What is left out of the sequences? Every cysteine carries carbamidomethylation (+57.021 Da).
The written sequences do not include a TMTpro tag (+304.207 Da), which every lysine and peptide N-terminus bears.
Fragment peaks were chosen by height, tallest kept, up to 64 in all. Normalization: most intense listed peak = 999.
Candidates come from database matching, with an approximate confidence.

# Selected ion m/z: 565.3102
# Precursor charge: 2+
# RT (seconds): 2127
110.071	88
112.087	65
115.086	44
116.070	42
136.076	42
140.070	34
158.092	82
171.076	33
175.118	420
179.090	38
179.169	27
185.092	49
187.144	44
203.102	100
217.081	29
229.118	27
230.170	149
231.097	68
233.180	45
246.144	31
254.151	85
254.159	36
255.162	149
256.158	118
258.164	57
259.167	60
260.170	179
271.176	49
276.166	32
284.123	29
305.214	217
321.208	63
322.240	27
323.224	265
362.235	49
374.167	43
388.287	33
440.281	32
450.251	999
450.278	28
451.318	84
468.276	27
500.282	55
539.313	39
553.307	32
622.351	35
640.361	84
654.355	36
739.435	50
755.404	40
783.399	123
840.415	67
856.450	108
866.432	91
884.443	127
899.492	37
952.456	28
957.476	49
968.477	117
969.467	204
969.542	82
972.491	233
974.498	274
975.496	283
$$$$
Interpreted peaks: y1 = 175.118 | cleaved tag = 305.214 | b3 = 640.361 | y1-NH3 = 158.092 | imm R-NH3 = 112.087 | b4 = 739.435 | y3-NH3 = 374.167 | imm Y = 136.076 | b2 = 539.313 | b3-H2O = 622.351 | a1 = 440.281 | b1 = 468.276
Peptide call: YATVSER
Est. probability: 90%
PTMs: only the fixed ones; Molecular formula: C43[13C]7H81N11[15N]2O16; Monoisotopic mass: 1128.6100 Da; Precursor mass error: -3.7 ppm; Intensity explained: 18%; Cleavages seen: 5 of 6; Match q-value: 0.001; Source protein: WASH complex subunit 5 (WASHC5, Q12768); Species: Homo sapiens; Neutral mass: 1128.606 Da; Residues whose order the peaks leave open: S5-E6

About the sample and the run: The sample was obtained from Homo sapiens. The proteins underwent trypsin digestion. Instrument used: Orbitrap Exploris 480. Fragmentation used: HCD.